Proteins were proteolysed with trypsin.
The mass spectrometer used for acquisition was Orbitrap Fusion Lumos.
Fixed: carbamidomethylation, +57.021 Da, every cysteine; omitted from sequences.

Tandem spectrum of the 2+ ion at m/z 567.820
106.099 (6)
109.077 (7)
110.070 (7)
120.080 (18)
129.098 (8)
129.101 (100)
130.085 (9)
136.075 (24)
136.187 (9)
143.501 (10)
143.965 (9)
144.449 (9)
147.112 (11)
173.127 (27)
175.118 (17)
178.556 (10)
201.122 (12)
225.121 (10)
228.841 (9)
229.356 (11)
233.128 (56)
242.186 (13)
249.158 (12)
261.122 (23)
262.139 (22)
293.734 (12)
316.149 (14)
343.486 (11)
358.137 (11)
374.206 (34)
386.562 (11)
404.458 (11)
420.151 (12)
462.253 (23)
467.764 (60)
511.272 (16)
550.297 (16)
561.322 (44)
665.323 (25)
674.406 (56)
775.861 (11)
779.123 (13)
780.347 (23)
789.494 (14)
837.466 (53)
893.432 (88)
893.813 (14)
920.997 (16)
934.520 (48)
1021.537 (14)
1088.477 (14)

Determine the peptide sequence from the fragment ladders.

Given a precursor m/z of 567.820 and a charge of 2+, the neutral mass equals 1133.625 Da.

For the y series, read from the C-terminus and start from water plus a proton (19.018):
y1 147.112: +128.094 = K
y2 262.139: +115.027 = D
y4 462.253: +200.114 = a mass that would fit L/I + S, or T + V
y5 561.322: +99.069 = V
y6 674.406: +113.084 = L/I
y7 837.466: +163.060 = Y
y8 934.520: +97.054 = P
Gap between the last y ion and the whole peptide (MH+): 200.11 = a mass that would fit L/I + S, or T + V

Reading, N- to C-terminus: <200.11>PYLV<200.114>DK (unresolved stretches are given as masses). L is written for L/I.

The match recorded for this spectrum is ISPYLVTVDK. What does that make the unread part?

The gap of 200.11 is IS, calculated 200.116.
The gap of 200.114 is TV, calculated 200.116.
The peptide's calculated mass is 1133.633 Da.

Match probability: 0.99
Labelled peaks:
- y1, 147.112
- y2, 262.139
- y4, 462.253
- y5, 561.322
- y6, 674.406
- y7, 837.466
- y8, 934.520
- y8^2, 467.764
- b2, 201.122
- y1-H2O, 129.101
- y1-NH3, 130.085
- a2, 173.127
- internal-TVD, 316.149
- internal-PYL, 374.206
- Imm-Y, 136.075
Likely co-fragmented peptide: LKLDDVFER (2+), giving y1 175.118, b2 242.186, y4 550.297, y5 665.323, y6 780.347, y7 893.432